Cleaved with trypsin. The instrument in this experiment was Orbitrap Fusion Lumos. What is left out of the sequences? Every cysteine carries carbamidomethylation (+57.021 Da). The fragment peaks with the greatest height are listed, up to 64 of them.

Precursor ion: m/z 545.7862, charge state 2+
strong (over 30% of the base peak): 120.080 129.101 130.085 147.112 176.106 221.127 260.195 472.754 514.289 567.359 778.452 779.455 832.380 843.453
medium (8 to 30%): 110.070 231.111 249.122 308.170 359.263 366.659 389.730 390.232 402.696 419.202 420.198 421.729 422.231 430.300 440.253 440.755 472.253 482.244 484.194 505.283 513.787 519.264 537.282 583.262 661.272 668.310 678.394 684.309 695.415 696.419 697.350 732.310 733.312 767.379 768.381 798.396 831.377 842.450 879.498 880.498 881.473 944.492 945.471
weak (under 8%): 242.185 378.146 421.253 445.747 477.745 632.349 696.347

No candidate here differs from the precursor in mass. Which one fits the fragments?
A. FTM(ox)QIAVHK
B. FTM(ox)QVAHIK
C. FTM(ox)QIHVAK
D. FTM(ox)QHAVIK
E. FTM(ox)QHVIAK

Select D (FTM(ox)QHAVIK). Ion matches (b and y): 7 for A, 9 for B, 7 for C, 14 for D and 9 for E.

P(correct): 99%
Assignments: y1 at 147.112, immonium F at 120.080, a2 at 221.127, y2 at 260.195, y1-H2O at 129.101, y1-NH3 at 130.085, y7-CH4SO at 778.452, y5 at 567.359, b2 at 249.122, y7 at 842.450, y4 at 430.300, b7 at 831.377, y6 at 695.415, b6 at 732.310, y8-CH4SO++ at 440.253, prec-CH4SO++ at 513.787, y8++ at 472.253, y3 at 359.263, internal-HAV at 308.170, y6-NH3 at 678.394, b7-CH4SO at 767.379, b6++ at 366.659, y7++ at 421.729, y7-CH4SO++ at 389.730, b6-CH4SO at 668.310, y8-CH4SO at 879.498, internal-M(ox)QHA at 484.194, b2-H2O at 231.111, immonium H at 110.070, b5 at 661.272, y2-H2O at 242.185, internal-HAVI at 421.253, b3-H2O at 378.146